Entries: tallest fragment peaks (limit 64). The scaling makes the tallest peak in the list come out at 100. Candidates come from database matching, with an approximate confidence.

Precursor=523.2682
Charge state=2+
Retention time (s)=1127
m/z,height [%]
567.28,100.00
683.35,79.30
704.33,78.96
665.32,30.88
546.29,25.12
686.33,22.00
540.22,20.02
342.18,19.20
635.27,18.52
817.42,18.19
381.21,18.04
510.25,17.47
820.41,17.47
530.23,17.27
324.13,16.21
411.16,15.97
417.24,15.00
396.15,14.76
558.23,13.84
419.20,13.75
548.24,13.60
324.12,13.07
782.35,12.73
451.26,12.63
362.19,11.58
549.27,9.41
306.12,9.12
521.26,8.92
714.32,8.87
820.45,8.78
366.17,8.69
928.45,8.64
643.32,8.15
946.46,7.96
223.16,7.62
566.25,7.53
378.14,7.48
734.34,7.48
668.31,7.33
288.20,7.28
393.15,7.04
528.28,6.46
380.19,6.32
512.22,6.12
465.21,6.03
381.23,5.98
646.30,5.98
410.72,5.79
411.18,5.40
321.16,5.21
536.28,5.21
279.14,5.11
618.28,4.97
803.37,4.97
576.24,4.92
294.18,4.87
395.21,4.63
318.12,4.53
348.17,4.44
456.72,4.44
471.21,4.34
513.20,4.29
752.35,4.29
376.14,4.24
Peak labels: 294.18 (y2 +FK); 381.21 (y3 +S); 510.25 (y4 +E); 567.28 (y5 +G); 704.33 (y6 +H); 817.42 (y7 +L); 946.46 (y8 +E); 536.28 (b5); 665.32 (b6 +E); 752.35 (b7 +S); 549.27 (y5-H2O); 686.33 (y6-H2O); 928.45 (y8-H2O); 734.34 (b7-H2O); 306.12 (internal HGE-H2O); 324.13 (internal HGE); 380.19 (internal ELH); 411.16 (internal HGES)
Candidate: VELHGESFK 0.99
PTMs: none
Chemical formula: C47H72N12O15
Calculated monoisotopic mass: 1044.5240 Da
Precursor error: -2.1 ppm
Share of listed intensity explained: 43%
Bond coverage: 7 of 8
Neutral mass: 1044.522 Da
Order not fixed by the main ion series: F8-K9

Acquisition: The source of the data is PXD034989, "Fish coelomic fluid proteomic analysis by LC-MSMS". Proteins were subjected to digestion with trypsin. Mass spectrometer: timsTOF Pro.